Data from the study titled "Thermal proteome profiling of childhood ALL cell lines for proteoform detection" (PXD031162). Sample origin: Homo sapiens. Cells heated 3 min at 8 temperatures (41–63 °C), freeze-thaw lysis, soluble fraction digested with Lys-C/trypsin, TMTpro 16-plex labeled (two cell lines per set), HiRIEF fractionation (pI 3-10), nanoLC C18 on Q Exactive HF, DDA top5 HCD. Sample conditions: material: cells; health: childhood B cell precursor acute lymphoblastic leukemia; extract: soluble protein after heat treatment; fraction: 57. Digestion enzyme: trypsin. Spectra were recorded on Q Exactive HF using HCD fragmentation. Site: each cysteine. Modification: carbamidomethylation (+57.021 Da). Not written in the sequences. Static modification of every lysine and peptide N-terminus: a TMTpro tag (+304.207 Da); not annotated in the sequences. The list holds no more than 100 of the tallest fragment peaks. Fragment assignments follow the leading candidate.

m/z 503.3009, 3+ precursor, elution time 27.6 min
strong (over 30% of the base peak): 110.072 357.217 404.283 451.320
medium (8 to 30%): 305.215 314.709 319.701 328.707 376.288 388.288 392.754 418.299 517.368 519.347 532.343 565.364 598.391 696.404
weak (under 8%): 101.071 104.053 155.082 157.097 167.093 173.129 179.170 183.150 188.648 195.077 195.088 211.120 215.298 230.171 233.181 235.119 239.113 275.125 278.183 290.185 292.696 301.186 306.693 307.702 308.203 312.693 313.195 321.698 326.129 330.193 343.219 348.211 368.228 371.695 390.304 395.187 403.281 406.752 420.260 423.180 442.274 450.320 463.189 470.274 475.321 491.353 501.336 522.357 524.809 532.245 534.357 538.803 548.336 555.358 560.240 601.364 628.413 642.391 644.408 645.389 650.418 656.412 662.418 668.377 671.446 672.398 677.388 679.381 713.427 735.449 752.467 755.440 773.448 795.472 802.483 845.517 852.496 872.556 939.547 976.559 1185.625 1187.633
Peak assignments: 451.320 -> y1 +K | 565.364 -> y2 +N | 696.404 -> y3 +M | 795.472 -> y4 +V | 852.496 -> y5 +G | 418.299 -> b1 +L | 519.347 -> b2 +T | 656.412 -> b3 +H | 328.707 -> b3²⁺ | 713.427 -> b4 +G | 357.217 -> b4²⁺ | 406.752 -> b5²⁺ +V | 548.336 -> y2-NH3 | 679.381 -> y3-NH3 | 501.336 -> b2-H2O | 319.701 -> b3-H2O²⁺ | 348.211 -> b4-H2O²⁺ | 390.304 -> a1 | 491.353 -> a2 | 628.413 -> a3 | 157.097 -> internal GV | 167.093 -> internal HG-CO | 195.088 -> internal HG | 211.120 -> internal TH-CO | 239.113 -> internal TH | 104.053 -> imm M | 110.072 -> imm H | 305.215 -> tag ion
Match: LTHGVMNK
Reliability: near certain, 99%
Could also be: -
Molecular formula: C54[13C]14H116N14[15N]4O17S
Calculated monoisotopic mass: 1506.8838 Da
Measured neutral mass: 1506.881 Da
Order taken from the database: none